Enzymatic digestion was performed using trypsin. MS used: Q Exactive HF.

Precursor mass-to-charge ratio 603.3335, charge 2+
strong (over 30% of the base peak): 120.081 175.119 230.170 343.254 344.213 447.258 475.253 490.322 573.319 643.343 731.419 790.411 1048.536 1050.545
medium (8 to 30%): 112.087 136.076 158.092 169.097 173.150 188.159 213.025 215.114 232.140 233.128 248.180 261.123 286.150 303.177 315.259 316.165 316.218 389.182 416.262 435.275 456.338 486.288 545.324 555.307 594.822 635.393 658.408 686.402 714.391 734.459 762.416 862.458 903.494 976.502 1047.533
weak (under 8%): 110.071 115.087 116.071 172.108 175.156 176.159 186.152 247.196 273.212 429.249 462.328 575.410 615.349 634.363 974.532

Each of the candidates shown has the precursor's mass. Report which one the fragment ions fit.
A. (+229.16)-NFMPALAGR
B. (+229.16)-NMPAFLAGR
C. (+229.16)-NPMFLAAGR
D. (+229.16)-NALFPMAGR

It is B, (+229.16)-NMPAFLAGR.

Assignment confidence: 0.99
Peak labels: 112.087 is R-NH3 immonium | 120.081 is F immonium | 158.092 is y1-NH3 | 169.097 is PA internal | 175.119 is y1 | 215.114 is y2-NH3 | 230.170 is cleaved tag | 232.140 is y2 | 286.150 is y3-NH3 | 303.177 is y3 | 316.165 is PAF internal | 316.218 is a1 | 344.213 is b1 | 416.262 is y4 | 429.249 is PAFL internal | 447.258 is a2 | 475.253 is b2 | 594.822 is prec-NH3^2 | 615.349 is a4 | 634.363 is y6 | 643.343 is b4 | 714.391 is y7-NH3 | 731.419 is y7 | 762.416 is a5 | 790.411 is b5 | 862.458 is y8 | 903.494 is b6 | 974.532 is b7